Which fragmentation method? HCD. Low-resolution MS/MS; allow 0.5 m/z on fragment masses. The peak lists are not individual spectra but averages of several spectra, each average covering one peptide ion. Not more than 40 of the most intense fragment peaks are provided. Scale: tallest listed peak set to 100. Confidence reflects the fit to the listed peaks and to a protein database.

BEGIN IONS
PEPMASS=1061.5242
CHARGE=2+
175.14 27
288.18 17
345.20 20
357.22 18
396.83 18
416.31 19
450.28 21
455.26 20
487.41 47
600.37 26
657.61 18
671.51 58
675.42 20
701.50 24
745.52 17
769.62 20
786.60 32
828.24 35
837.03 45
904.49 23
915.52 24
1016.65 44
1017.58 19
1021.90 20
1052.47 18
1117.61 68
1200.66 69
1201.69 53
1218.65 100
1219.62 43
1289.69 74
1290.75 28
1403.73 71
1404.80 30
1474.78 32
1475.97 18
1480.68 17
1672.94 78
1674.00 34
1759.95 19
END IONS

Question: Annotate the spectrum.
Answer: 175.14 is y1 +R, 288.18 is y2 +L, 416.31 is y3 +Q, 487.41 is y4 +A, 600.37 is y5 +I, 671.51 is y6 +A, 786.60 is y7 +D, 915.52 is y8 +E, 1016.65 is y9 +T, 1117.61 is y10 +T, 1218.65 is y11 +T, 1289.69 is y12 +A, 1403.73 is y13 +N, 1474.78 is y14 +A, 1672.94 is y16 +PT, 837.03 is y16++, 1759.95 is y17 +S, 450.28 is b4, 904.49 is b9, 345.20 is b3-H2O, 701.50 is b7-H2O, 1052.47 is prec-H2O++, 1017.58 is y9 isotope, 1219.62 is y11 isotope, 1290.75 is y12 isotope, 1404.80 is y13 isotope, 1475.97 is y14 isotope, 1674.00 is y16 isotope

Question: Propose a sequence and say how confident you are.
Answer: {"FSQSPTANATTTEDAIAQLR": "near certain, 99%"}

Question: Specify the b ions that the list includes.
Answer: b4 and b9.